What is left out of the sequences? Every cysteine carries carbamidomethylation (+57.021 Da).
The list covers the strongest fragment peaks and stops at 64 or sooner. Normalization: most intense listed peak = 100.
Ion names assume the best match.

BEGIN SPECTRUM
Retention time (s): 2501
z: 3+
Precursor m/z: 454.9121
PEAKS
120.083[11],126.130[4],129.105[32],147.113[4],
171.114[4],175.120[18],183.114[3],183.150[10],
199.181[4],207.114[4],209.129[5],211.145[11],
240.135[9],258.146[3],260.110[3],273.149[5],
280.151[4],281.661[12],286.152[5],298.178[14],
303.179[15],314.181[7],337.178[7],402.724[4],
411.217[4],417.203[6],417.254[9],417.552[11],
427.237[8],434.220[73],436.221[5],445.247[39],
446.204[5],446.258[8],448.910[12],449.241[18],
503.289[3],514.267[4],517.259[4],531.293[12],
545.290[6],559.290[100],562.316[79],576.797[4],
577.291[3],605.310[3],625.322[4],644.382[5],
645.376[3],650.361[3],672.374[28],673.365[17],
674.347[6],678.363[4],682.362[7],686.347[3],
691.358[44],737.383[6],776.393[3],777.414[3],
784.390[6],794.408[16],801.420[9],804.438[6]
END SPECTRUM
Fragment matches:
175.12 → y1
273.15 → y4-18^2+
448.91 → precursor-18^3+
449.24 → precursor-17^3+
545.29 → y4-18
Possible identities:
#1 [Carbamyl]-SEKGNLKEMKR [45%]
Neutral mass: 1361.714 Da

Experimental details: The sample was sourced from Homo sapiens. Precursors were fragmented using HCD.